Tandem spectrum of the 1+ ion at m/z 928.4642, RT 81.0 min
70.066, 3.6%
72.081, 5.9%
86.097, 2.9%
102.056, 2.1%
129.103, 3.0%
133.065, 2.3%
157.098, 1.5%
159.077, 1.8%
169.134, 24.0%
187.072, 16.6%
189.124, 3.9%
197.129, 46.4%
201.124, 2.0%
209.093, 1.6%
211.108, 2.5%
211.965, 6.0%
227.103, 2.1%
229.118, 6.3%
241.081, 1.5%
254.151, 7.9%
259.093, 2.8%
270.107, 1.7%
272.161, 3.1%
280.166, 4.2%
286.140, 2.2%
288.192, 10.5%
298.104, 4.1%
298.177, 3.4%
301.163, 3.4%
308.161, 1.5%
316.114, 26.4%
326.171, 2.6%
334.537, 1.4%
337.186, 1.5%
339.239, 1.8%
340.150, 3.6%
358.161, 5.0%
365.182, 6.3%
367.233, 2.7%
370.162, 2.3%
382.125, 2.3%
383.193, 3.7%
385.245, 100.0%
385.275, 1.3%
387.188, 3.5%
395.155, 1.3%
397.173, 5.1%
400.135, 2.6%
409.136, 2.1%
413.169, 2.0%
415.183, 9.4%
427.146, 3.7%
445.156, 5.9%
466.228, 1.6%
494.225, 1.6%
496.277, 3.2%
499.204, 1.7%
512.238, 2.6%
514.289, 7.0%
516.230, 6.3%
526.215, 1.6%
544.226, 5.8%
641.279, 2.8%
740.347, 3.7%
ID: GEEVEPVGL
Certainty: secure
Modifications: none
Molecular formula: C40H65N9O16
Explained intensity: 83%
Backbone bonds with an ion: 6 of 8
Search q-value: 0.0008
From protein: Multifunctional protein CAD (CAD, P27708)
Species: Homo sapiens
Order not fixed by the main ion series: G1-E2, G8-L9
Fragment assignments:
70.07  Imm-P
72.08  Imm-V
86.10  Imm-L/I
102.06  Imm-E
129.10  internal-VG-CO
157.10  internal-VG
159.08  a2
169.13  internal-PV-CO
187.07  b2
189.12  y2
197.13  internal-PV
201.12  internal-EV-CO
209.09  internal-EP-H2O
211.11  internal-EV-H2O
227.10  internal-EP
229.12  internal-EV
241.08  internal-EE-H2O
254.15  internal-PVG
259.09  internal-EE
288.19  y3
308.16  internal-VEP-H2O
316.11  b3
326.17  internal-VEP
340.15  internal-EEV-H2O
358.16  internal-EEV
367.23  y4-H2O
383.19  internal-EPVG
385.25  y4
387.19  a4
397.17  b4-H2O
415.18  b4
496.28  y5-H2O
514.29  y5
516.23  a5
526.22  b5-H2O
544.23  b5
641.28  b6
740.35  b7

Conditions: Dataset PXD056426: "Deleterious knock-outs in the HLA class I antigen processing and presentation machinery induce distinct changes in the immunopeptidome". In terms of species, the sample is from Homo sapiens. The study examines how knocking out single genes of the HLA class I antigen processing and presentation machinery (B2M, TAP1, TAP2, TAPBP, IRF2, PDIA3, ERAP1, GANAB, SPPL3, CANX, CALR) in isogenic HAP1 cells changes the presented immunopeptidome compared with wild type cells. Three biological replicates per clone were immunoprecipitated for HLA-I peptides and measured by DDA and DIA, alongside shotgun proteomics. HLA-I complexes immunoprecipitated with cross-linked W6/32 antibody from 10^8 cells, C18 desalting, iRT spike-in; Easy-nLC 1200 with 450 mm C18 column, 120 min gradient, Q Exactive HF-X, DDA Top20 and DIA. Conditions of this sample: strain: HAP1; material: cultured cells; extract: HLA class I immunopeptides (W6/32 immunoprecipitation). Was there a digestion step? No, the peptides were measured without protease treatment. The experiment used HCD for fragmentation.